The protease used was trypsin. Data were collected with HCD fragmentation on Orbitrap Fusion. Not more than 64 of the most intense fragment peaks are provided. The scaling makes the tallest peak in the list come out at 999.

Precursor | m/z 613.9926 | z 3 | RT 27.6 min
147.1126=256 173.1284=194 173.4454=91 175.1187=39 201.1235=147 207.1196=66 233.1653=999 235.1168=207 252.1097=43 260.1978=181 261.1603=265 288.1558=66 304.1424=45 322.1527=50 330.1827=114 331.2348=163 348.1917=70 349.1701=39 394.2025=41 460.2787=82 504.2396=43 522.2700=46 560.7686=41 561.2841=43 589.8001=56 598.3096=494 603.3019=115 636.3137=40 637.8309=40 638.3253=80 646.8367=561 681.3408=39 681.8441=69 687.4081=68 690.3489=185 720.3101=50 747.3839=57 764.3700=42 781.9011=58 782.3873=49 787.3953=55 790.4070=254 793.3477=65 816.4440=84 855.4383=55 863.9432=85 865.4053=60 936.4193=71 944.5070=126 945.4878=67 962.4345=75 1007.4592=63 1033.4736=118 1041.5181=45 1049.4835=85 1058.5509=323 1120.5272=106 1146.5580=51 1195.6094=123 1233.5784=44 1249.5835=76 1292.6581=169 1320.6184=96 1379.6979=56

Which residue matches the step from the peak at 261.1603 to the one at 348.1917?
Peak-to-peak difference 87.0314; matches serine (S), residue mass 87.0320.

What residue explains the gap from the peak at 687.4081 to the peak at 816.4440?
Taking the difference yields 129.0359, in agreement with glutamate (E), residue mass 129.0426.

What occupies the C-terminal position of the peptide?
Lysine [K].

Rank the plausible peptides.
LFSISPHNQENLEAIK
Estimated confidence: very high, 99%

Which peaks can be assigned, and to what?
y1+ 147.1126
int(SI-CO) 173.1284
int(SI) 201.1235
a2+ 233.1653
int(HN) 252.1097
y2+ 260.1978
b2+ 261.1603
int(SIS) 288.1558
int(SPH-H2O) 304.1424
int(SPH) 322.1527
b3-H2O+ 330.1827
y3+ 331.2348
b3+ 348.1917
y4+ 460.2787
y10-NH3++ 589.8001
y10++ 598.3096
y11-H2O++ 637.8309
y11-NH3++ 638.3253
y11++ 646.8367
y12-H2O++ 681.3408
b12-H2O++ 681.8441
y6+ 687.4081
y12++ 690.3489
int(PHNQEN) 720.3101
y14-NH3++ 781.9011
b14-NH3++ 782.3873
y14++ 790.4070
y7+ 816.4440
y15-NH3++ 855.4383
y15++ 863.9432
y8+ 944.5070
y9-NH3+ 1041.5181
y9+ 1058.5509
y10+ 1195.6094
b11-H2O+ 1249.5835
y11+ 1292.6581
y12+ 1379.6979

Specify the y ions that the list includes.
y1, y2, y3, y4, y6, y7, y8, y9, y10, y11, y12, y14 and y15.

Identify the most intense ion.
Assignment for m/z 233.1653: a2+, i.e. the first 2 residues (LF), charge 1+, minus CO.